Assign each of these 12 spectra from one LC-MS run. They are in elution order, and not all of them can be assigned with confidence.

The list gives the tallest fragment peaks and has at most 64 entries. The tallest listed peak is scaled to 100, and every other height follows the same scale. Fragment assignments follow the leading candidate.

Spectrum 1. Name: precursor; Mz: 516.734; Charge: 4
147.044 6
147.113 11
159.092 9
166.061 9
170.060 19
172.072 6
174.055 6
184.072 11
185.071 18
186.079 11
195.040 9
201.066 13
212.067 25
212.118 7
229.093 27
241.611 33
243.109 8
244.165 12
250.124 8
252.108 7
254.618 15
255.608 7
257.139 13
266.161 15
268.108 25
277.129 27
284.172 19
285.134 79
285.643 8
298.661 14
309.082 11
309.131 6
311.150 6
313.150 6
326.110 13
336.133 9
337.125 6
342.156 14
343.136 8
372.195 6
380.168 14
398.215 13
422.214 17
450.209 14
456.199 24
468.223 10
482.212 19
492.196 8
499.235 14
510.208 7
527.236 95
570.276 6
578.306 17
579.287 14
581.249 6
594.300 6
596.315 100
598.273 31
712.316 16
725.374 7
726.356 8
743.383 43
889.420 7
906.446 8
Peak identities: -
Top candidate: no reliable match

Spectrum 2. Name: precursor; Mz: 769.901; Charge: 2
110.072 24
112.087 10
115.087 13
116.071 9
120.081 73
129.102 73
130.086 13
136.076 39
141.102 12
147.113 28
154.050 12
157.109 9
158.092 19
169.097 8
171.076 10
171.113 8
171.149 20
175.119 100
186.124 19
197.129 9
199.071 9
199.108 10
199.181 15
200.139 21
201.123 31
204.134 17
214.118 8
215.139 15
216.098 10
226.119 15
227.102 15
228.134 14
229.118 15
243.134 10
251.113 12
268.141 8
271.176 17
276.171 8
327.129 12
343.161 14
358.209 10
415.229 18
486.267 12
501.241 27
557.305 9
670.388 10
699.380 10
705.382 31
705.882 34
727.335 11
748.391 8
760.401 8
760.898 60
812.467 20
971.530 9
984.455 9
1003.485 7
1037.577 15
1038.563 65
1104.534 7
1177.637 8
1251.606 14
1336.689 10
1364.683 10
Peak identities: -
Top candidate: unknown

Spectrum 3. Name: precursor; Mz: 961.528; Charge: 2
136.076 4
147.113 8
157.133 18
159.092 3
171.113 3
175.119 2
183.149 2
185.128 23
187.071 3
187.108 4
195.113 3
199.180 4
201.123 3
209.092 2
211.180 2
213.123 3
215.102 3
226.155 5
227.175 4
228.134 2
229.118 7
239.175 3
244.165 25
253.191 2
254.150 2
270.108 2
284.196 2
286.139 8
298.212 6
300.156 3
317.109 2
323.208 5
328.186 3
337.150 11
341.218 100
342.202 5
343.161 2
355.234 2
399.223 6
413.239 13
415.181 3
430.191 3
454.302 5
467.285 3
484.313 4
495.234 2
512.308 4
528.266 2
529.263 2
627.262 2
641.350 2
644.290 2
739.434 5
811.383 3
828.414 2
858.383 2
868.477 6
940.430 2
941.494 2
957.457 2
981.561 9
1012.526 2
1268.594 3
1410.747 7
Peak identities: -
Top candidate: unidentified

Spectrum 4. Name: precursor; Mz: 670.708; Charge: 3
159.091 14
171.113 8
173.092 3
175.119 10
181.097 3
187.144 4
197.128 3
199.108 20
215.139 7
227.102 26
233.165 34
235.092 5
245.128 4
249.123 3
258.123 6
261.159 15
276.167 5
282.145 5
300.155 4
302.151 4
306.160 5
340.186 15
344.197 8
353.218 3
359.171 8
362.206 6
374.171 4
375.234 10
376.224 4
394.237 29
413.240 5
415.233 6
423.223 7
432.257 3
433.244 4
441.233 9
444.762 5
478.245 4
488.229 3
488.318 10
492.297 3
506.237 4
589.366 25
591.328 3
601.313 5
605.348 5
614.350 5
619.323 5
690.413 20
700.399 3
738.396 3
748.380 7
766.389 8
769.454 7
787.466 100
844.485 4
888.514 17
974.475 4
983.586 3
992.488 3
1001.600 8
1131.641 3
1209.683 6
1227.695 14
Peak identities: -
Top candidate: unassigned

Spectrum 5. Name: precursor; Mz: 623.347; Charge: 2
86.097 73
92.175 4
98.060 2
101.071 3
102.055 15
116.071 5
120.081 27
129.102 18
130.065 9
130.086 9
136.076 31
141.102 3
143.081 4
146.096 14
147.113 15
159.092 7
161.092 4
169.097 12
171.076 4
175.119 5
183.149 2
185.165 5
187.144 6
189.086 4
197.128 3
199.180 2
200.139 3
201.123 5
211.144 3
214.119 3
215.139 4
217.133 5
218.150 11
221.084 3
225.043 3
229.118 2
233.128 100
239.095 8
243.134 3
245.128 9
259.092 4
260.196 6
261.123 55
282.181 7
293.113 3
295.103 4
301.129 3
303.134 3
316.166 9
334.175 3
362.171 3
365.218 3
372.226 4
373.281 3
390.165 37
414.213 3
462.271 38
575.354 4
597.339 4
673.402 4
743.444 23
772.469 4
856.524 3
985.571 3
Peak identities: -
Top candidate: unknown

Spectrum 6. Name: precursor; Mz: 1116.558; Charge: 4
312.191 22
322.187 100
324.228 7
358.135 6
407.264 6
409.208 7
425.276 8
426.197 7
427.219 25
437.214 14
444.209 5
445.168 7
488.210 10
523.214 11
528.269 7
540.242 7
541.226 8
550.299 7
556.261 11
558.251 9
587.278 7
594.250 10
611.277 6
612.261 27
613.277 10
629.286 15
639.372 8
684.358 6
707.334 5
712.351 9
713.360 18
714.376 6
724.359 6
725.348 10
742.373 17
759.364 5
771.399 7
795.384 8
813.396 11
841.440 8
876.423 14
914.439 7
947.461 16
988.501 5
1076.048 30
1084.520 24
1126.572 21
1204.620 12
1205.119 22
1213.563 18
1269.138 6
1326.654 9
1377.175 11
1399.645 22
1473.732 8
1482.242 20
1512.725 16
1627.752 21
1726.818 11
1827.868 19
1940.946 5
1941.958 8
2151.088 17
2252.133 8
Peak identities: -
Top candidate: unidentified

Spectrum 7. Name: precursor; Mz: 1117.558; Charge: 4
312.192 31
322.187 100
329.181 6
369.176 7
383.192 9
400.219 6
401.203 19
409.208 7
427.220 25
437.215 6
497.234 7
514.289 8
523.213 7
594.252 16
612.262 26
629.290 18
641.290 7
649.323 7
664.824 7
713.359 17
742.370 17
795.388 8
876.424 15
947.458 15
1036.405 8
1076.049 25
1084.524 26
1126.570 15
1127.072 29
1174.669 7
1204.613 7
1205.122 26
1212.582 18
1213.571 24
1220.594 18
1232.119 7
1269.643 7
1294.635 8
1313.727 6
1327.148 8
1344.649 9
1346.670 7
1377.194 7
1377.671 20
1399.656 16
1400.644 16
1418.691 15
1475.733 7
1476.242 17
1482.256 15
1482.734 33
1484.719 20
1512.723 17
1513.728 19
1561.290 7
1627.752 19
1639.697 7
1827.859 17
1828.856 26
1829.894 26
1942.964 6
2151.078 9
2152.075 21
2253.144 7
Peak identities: -
Top candidate: not identified

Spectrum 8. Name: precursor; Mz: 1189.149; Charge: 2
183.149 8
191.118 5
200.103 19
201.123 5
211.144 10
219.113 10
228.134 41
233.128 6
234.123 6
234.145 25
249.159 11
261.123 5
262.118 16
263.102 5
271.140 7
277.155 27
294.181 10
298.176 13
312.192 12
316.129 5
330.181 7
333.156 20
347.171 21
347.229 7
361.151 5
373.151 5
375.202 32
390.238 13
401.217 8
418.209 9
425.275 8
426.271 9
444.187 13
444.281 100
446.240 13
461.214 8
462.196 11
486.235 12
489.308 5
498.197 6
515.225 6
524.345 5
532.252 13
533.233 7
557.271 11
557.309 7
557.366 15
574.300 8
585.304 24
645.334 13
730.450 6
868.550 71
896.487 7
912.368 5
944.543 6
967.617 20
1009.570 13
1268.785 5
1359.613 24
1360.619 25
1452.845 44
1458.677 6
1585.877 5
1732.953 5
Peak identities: -
Top candidate: unassigned

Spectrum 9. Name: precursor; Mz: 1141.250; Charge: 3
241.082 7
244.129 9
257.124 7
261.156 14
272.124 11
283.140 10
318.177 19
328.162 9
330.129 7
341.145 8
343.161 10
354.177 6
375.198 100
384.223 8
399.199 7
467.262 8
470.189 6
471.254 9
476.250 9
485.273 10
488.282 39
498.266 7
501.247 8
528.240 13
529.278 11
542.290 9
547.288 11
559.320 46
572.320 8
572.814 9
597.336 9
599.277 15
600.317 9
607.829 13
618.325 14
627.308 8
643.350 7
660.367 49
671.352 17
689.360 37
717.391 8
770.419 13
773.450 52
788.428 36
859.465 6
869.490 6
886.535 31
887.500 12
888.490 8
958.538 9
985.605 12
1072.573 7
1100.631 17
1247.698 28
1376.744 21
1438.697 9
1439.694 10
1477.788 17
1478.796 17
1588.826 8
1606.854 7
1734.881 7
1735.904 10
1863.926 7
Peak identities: -
Top candidate: not identified
Several fragments fit a peptide of similar m/z: FGVTAAAAVVAGGAAAEAAEEQTEFDVILTAIGGNK/3 at m/z 1140.58, with y2 261.156, y3 318.177, y4 375.198, b5 476.250, y5 488.282, b6 547.288, y6 559.320, b7 618.325, y7 660.367, b8 689.360, y8 773.450, b9 788.428, y9 886.535, b10 887.500, b11 958.538, y10 985.605, b13 1072.573, y11 1100.631, y12 1247.698, y13 1376.744, y14 1477.788, y16 1734.881, y17 1863.926

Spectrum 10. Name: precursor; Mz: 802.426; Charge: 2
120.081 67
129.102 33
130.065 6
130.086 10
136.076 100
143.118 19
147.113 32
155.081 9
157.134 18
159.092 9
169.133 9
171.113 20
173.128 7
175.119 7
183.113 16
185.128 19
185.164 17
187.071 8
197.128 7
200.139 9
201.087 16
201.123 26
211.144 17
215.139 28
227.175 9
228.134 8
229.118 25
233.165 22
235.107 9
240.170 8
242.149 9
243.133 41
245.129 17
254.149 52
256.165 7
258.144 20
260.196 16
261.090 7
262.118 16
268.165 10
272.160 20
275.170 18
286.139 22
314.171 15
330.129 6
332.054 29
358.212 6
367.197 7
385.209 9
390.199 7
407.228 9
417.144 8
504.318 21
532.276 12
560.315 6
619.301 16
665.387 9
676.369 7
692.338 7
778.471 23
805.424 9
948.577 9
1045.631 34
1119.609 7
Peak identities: -
Top candidate: unidentified

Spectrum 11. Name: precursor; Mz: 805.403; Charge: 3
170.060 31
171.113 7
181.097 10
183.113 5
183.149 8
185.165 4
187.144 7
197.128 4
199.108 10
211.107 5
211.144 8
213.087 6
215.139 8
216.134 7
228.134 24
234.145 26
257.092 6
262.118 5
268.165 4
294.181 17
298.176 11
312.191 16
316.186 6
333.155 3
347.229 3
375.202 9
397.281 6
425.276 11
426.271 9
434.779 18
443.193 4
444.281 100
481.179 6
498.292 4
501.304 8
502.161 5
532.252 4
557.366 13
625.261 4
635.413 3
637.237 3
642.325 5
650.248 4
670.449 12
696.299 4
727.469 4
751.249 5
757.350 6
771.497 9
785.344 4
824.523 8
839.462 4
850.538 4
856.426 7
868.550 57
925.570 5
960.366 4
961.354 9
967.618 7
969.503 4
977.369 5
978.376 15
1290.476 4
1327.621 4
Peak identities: -
Top candidate: unidentified

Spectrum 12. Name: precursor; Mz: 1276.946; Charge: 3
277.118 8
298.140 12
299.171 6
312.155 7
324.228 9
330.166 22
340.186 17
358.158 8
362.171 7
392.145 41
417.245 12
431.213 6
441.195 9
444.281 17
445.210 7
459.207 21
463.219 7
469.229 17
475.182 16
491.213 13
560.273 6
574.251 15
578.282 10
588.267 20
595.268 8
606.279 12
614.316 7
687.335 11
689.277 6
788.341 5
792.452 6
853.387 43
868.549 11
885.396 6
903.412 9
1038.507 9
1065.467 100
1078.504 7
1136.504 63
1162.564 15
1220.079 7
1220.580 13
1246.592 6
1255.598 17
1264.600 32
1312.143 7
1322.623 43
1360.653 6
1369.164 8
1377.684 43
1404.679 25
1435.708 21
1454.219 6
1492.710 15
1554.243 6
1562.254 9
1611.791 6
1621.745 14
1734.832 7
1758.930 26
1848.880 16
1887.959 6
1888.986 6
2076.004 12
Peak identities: -
Top candidate: unassigned

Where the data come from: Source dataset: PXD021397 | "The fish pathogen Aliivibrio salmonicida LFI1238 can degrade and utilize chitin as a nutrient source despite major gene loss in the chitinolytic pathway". The sample originates from Aliivibrio salmonicida LFI1238. Recorded for this sample: strain: LFI1238; medium: minimal medium with 1% beta-chitin as sole carbon source; time: mid-exponential phase. Enzyme: trypsin. For these measurements the instrument was Q Exactive and fragmentation was done by HCD.